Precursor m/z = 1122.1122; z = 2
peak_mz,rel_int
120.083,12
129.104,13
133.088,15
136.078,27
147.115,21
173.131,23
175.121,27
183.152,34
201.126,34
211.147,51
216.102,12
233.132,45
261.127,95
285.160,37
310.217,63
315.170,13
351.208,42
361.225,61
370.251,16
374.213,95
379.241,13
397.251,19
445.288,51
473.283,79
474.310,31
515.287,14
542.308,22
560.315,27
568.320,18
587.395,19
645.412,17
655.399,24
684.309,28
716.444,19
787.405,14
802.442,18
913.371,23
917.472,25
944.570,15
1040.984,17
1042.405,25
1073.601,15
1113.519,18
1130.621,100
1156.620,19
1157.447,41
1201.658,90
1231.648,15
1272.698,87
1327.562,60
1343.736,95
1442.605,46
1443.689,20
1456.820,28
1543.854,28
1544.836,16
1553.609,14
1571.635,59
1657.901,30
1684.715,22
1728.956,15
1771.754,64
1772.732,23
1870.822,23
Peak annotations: y10 1130.621, y13 1343.736, y11 1201.658, y12 1272.698, y3 361.225, b2 201.126, y4 474.310, y16 1657.901, y14 1456.820, y15 1543.854, y1 175.121, a2 173.131, y5 587.395, y6 716.444, b6-H2O 568.320, y9 1073.601, b5 515.287, b8 787.405, int VNT 315.170
Best match: TVVNTANSLAAAGEEVEIISVR
Posterior probability: 0.99
Other candidates: none found
Monoisotopic mass: 2242.1805 Da | Mass error: +13.1 ppm | Share of listed intensity explained: 34% | Cleavages seen: 15 of 21 | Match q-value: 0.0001 | Protein: Glycosyltransferase family 4 protein (CNY62_02900, A0A1D2KXV3) | Observed mass: 2242.210 Da | Residues whose order the peaks leave open: T1-V2, V3-T5, E14-V16, S20-V21

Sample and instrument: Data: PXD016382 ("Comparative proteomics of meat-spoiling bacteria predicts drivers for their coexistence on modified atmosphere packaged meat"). Experimental condition: material: bacterial cells; medium: meat simulation medium; time: exponential growth phase. Peptides were produced with trypsin as the protease. MS instrument: Q Exactive HF-X | fragmentation: HCD.